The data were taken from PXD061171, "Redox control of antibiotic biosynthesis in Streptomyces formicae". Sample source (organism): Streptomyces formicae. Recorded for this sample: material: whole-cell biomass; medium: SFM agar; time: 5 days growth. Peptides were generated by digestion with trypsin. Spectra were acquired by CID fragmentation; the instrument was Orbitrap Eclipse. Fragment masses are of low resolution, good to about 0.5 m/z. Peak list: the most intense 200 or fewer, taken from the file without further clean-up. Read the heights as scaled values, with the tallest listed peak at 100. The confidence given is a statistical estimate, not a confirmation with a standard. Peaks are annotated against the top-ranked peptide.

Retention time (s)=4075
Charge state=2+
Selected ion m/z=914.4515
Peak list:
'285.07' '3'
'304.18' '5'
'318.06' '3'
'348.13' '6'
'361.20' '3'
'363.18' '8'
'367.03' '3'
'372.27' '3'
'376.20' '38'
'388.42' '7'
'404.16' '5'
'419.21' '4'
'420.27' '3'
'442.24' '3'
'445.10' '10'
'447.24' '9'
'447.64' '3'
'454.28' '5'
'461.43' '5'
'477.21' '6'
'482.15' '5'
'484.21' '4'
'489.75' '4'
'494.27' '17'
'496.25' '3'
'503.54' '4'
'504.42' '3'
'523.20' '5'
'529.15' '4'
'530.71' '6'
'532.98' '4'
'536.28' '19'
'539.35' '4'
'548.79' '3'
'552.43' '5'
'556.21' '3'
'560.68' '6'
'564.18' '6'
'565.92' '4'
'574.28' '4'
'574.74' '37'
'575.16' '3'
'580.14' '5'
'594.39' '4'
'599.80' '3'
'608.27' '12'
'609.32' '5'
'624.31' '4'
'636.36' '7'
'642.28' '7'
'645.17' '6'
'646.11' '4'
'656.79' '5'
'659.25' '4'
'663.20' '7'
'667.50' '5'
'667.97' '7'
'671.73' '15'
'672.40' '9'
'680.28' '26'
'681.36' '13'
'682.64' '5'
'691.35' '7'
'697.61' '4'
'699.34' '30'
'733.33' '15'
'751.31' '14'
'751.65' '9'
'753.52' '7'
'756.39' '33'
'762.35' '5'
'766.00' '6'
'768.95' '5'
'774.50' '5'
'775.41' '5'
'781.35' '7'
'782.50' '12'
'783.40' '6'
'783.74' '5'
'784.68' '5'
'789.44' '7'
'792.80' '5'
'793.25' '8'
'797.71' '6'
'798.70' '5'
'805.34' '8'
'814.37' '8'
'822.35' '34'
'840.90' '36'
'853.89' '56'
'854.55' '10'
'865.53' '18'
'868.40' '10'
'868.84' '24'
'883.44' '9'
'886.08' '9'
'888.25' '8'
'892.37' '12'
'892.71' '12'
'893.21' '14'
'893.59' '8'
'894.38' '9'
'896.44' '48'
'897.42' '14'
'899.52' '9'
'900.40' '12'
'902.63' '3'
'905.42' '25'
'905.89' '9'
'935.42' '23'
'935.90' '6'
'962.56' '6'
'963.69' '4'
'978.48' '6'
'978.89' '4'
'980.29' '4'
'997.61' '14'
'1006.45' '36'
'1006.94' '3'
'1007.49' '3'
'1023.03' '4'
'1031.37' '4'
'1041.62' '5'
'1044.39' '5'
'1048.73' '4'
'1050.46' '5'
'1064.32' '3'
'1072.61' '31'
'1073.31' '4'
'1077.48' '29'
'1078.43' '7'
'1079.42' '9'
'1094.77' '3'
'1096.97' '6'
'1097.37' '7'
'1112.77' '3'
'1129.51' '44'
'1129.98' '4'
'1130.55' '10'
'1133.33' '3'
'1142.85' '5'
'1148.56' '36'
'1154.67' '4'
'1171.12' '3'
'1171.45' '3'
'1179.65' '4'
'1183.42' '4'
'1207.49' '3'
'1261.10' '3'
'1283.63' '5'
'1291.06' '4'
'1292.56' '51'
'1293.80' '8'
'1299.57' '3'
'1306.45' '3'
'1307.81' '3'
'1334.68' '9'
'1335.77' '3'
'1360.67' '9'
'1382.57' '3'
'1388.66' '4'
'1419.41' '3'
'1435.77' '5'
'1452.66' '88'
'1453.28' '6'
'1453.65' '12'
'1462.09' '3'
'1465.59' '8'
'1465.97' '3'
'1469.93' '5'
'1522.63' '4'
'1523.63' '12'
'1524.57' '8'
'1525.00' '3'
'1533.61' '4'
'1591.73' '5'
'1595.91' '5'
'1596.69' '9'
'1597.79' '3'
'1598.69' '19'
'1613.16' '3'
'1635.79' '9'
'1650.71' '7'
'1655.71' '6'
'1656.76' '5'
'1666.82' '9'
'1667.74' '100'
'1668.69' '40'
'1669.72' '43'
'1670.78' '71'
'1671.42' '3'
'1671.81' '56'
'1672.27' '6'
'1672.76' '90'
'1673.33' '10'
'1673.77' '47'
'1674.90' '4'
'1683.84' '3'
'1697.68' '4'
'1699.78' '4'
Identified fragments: [(1452.66, "y12"), (1292.56, "y11"), (1129.51, "y10"), (376.20, "b1"), (574.74, "b8 2+"), (1148.56, "b8"), (1006.45, "b6"), (822.35, "y7"), (756.39, "b4"), (1072.61, "y9"), (699.34, "b3"), (1077.48, "b7"), (680.28, "y5"), (905.42, "prec-H2O 2+"), (935.42, "y8"), (536.28, "b2"), (494.27, "y4"), (733.33, "y6-H2O or b10 2+"), (751.31, "y6"), (1635.79, "b12-H2O"), (1334.68, "b9"), (1465.59, "b10"), (363.18, "y3"), (805.34, "y7-NH3"), (1078.43, "b7 M+1"), (477.21, "y4-NH3"), (348.13, "a1"), (1335.77, "b9 M+1")]
Possible peptides:
1) [TMTpro]-AC[Carbamidomethyl]YGHLAAWMTSR (0.99)
Molecular formula: C74[13C]7H123N21[15N]2O21S2
Calculated mass: 1826.8881 Da
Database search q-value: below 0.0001
Source protein: Dolichol-phosphate mannosyltransferase in lipid-linked oligosaccharide synthesis cluster (KY5_0150c, A0A291Q0Y8)
Residues: 267-279
Measured neutral mass: 1826.888 Da
Residues the ladder does not order: T11-R13